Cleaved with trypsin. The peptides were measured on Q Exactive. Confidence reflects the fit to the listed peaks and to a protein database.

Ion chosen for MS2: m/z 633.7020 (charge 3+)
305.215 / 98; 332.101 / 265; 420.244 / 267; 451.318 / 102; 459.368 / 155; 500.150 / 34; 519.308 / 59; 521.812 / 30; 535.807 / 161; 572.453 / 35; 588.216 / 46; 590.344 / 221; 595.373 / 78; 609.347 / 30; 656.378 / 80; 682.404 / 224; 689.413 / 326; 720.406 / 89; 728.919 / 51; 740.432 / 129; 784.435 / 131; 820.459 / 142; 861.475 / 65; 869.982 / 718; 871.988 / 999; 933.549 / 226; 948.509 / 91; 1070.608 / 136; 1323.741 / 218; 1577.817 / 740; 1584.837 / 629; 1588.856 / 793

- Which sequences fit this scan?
  * (tmtpro)-DVAVMQLRSGSK(tmtpro) - 0.99

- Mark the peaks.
  b(4) = 689.413; b(1) = 420.244; y(4) = 682.404; b(3) = 590.344; b(5) = 820.459; y(11)++ = 740.432; y(1) = 451.318; intact tag = 305.215; b(6) = 948.509; y(3) = 595.373; b(2) = 519.308; b(8)++ = 609.347

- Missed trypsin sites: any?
  1 missed, following R8.

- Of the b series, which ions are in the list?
  b1, b2, b3, b4, b5, b6 and b8.